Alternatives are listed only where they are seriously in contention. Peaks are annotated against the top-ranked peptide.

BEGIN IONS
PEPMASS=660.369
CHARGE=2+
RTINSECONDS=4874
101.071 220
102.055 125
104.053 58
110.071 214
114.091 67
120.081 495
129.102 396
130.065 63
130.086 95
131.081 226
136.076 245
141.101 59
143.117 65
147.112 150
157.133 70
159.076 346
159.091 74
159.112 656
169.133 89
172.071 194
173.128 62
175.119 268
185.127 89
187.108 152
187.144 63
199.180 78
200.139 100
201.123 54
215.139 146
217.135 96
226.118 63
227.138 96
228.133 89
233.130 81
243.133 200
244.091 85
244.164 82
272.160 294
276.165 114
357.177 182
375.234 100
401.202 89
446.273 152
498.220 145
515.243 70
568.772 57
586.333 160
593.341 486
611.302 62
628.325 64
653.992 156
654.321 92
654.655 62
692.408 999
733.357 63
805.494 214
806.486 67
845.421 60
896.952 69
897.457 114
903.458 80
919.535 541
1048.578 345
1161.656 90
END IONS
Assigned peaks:
mz,ion
175.119,y1 +R
276.165,y2 +T
375.234,y3 +V
446.273,y4 +A
593.341,y5 +F
692.408,y6 +V
805.494,y7 +I
919.535,y8 +N
1048.578,y9 +E
1161.656,y10 +L
159.076,b2 +SA
272.160,b3 +L
401.202,b4 +E
515.243,b5 +N
628.325,b6 +I
498.220,b5-NH3
611.302,b6-NH3
131.081,a2
244.164,a3
157.133,int. AL-CO
173.128,int. VT-CO
185.127,int. AL
200.139,int. NI-CO
201.123,int. VT
215.139,int. LE-CO
228.133,int. NI
243.133,int. LE
244.091,int. EN
357.177,int. LEN
102.055,immonium E
120.081,immonium F
Peptide candidates:
- SALENIVFAVTR (99%)
Modified residues: none | Chemical formula: C59H98N16O18 | Intensity explained: 60% | Bond coverage: 10 of 11 | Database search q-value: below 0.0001 | Protein match: All trans-polyprenyl-diphosphate synthase PDSS2 (PDSS2, Q86YH6) | Protein positions: 386-397 | Organism: Homo sapiens | Order not shown by the fragments: S1-A2

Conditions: In terms of species, the sample is from Homo sapiens. The sample: strain: HEK293; material: cell lysate; extract: GFP-Trap affinity pull-down. The digestion used trypsin. Mass spectrometer: Q Exactive HF-X. Fragmentation method: HCD.